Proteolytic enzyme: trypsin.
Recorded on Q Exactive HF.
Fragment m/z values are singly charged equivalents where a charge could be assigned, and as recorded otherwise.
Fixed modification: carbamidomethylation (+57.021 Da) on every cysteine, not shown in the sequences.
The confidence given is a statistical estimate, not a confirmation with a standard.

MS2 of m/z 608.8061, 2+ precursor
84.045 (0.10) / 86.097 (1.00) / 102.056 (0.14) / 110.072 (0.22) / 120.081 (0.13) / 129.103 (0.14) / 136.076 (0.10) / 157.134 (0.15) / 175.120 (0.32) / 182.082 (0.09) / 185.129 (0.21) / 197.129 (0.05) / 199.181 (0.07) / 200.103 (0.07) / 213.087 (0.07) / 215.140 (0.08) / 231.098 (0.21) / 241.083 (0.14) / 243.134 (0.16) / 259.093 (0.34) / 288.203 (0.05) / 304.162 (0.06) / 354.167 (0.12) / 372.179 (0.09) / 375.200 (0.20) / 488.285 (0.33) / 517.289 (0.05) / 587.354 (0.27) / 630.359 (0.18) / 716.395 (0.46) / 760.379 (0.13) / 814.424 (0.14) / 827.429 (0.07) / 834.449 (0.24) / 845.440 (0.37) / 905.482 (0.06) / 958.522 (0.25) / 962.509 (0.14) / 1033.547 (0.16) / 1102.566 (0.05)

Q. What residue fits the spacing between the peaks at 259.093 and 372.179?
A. The gap amounts to 113.086; the matching residue is leucine or isoleucine (L/I) at residue mass 113.084.

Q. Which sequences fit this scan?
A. EELEEVLAER
ID confidence: 99%
Also possible: nothing close

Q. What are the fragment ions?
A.
- 175.12: y1+ +R
- 304.16: y2+ +E
- 375.20: y3+ +A
- 488.29: y4+ +L
- 587.35: y5+ +V
- 716.40: y6+ +E
- 845.44: y7+ +E
- 958.52: y8+ +L
- 259.09: b2+ +EE
- 372.18: b3+ +L
- 827.43: y7-H2O+
- 241.08: b2-H2O+
- 354.17: b3-H2O+
- 102.06: a1+
- 231.10: a2+
- 157.13: int. LA-CO
- 185.13: int. LA
- 215.14: int. EL-CO
- 243.13: int. EL
- 84.05: immonium E-H2O
- 86.10: immonium L/I

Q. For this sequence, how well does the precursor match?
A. Since the calculated m/z is 608.8064, the error works out to -0.5 ppm.

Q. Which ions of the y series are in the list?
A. y1, y2, y3, y4, y5, y6, y7 and y8.

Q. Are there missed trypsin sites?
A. No, none.

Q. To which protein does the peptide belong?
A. RNA polymerase-binding protein RbpA (rbpA1, A0ABY3YSM1), residues 93 to 102.